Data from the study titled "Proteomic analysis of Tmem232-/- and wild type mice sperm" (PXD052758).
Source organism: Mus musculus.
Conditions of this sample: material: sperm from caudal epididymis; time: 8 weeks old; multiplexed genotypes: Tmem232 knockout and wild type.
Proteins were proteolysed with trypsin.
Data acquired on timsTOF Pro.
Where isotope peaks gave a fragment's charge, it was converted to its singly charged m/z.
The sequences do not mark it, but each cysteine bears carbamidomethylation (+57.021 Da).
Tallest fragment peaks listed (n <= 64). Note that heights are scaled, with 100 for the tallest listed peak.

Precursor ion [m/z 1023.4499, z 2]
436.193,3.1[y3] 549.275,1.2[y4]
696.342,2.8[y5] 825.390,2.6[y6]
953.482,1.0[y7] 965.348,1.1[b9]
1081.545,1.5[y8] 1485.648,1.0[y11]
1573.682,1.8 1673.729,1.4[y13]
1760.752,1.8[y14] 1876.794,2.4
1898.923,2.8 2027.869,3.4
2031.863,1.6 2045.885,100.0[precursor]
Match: GIDSTSCEDQKEFICTR, probability 90%
Modified residues: only the fixed ones
Calculated monoisotopic mass: 2044.8830 Da
Bond coverage: 9 of 16
Organism: Mus musculus
Neutral mass: 2044.885 Da
Stretches of unproven order: G1-D3, T5-S6, C7-D9, C15-R17